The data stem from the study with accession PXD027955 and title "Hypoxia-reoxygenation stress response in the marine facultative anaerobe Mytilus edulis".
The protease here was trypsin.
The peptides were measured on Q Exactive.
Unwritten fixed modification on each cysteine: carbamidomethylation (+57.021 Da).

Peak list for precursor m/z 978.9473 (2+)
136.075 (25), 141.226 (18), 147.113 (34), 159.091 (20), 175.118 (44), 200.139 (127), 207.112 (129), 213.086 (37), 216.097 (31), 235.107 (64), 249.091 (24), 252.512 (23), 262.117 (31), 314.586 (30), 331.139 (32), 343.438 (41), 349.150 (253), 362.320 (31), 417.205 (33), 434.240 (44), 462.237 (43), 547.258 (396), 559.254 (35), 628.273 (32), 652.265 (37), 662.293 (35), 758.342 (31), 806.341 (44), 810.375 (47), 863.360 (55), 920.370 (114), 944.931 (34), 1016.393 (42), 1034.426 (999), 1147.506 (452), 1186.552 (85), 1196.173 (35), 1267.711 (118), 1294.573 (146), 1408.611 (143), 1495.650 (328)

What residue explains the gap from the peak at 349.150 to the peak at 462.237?
The observed gap, 113.087, agrees with the residue mass of leucine or isoleucine (L/I), 113.084.

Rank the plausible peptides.
SFNISNFIGGGGGSDGGSGGGR
Confidence: confident, 99%

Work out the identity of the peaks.
175.118: y1, 207.112: a2, 235.107: b2, 262.117: internal FN, 331.139: b3-H2O, 349.150: b3, 434.240: a4, 462.237: b4, 547.258: y7, 806.341: y10, 810.375: b7, 863.360: y11, 920.370: y12, 1034.426: y14, 1147.506: y15, 1294.573: y16, 1408.611: y17, 1495.650: y18